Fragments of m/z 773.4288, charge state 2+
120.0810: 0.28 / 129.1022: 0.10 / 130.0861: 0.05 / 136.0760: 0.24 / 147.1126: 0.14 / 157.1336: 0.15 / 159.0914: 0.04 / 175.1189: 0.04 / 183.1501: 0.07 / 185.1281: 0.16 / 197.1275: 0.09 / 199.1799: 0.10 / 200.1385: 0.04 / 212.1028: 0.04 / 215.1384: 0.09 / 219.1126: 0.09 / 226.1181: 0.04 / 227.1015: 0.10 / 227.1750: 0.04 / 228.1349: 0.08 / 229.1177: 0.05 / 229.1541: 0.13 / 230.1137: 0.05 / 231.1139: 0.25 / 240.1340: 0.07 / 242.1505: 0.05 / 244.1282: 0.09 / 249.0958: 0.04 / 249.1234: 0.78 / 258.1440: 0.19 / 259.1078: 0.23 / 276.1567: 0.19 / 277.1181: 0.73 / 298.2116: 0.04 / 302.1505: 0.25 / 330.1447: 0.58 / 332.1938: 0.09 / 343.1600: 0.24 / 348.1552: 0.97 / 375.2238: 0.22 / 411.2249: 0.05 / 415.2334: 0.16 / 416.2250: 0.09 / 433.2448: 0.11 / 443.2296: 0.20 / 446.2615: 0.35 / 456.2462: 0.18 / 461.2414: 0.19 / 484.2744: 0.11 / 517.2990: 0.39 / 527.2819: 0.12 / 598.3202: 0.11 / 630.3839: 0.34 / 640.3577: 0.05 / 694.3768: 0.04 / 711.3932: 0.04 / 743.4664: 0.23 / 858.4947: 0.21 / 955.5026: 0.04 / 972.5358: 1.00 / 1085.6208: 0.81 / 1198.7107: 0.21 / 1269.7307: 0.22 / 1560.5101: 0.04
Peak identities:
mz,ion
147.1126,y1
276.1567,y2
375.2238,y3
446.2615,y4
517.2990,y5
630.3839,y6
743.4664,y7
858.4947,y8
972.5358,y9
1085.6208,y10
1198.7107,y11
1269.7307,y12
277.1181,b2
348.1552,b3
461.2414,b4
129.1022,y1-H2O
130.0861,y1-NH3
258.1440,y2-H2O
955.5026,y9-NH3
259.1078,b2-H2O
330.1447,b3-H2O
443.2296,b4-H2O
249.1234,a2
433.2448,a4
157.1336,AL-CO internal
185.1281,AL internal
199.1799,LL-CO internal
200.1385,LN-CO internal
219.1126,FA internal
227.1750,LL internal
228.1349,LN internal
229.1177,DL internal
242.1505,AAV internal
298.2116,ALL internal
343.1600,LND internal
456.2462,LLND internal
120.0810,Imm-F
Possible sequences:
  EFALLNDLLAAVEK	0.99
Explained intensity: 80%
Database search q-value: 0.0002
Source protein: Alpha-soluble NSF attachment protein (BJF96_g7936, A0A2J8BVI0)
Protein positions: 237-250
Species: Verticillium dahliae
Neutral mass: 1544.843 Da

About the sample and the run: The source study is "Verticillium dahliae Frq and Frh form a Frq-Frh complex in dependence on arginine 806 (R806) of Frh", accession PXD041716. The origin of the sample is Verticillium dahliae JR2. Conditions of this sample: strain: JR2; material: mycelium; medium: simulated xylem medium; time: 2 days; extract: GFP pull-down eluate. Protease: trypsin. MS instrument: Q Exactive HF. Fragments with a clear isotope pattern were recalculated as singly charged ions.